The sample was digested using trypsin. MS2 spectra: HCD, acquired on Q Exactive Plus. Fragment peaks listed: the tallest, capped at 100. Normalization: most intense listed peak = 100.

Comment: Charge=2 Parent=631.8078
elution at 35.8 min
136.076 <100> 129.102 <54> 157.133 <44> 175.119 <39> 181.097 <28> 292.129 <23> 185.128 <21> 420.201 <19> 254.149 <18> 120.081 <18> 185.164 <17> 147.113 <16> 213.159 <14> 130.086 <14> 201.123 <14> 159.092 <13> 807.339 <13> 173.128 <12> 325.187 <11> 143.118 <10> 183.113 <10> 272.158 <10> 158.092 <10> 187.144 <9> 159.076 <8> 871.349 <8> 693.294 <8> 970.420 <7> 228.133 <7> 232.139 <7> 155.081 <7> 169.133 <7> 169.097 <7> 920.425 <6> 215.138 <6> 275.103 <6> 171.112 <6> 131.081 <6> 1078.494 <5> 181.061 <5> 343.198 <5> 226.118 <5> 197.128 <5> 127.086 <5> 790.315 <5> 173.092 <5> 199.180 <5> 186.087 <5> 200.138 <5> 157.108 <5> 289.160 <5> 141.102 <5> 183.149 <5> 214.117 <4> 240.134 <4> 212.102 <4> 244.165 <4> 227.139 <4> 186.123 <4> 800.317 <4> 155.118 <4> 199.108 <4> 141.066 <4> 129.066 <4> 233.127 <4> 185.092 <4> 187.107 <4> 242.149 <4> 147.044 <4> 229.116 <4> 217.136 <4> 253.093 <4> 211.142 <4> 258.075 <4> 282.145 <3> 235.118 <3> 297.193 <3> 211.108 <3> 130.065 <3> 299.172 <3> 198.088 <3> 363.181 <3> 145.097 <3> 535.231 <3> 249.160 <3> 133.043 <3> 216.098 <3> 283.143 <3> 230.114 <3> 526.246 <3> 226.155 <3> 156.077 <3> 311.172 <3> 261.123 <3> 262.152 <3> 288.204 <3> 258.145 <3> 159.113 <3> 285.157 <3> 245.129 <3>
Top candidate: AISALNGTDMGGR
Reliability: secure, 99%
Also possible: none
Formula: C50H87N17O19S
Theoretical neutral mass: 1261.6085 Da
Precursor mass error: -5.9 ppm
Matched intensity: 28%
Order not fixed by the main ion series: A1-I2, G7-T8
Fragment annotation: 175.119: y1, 232.139: y2, 289.160: y3, 420.201: y4, 535.231: y5, 693.294: y7, 807.339: y8, 920.425: y9, 1078.494: y11, 185.128: b2, 272.158: b3, 343.198: b4, 157.108: y1-H2O, 158.092: y1-NH3, 790.315: y8-NH3, 254.149: b3-H2O, 325.187: b4-H2O, 157.133: a2, 244.165: a3, 285.157: LNG internal, 299.172: ALN internal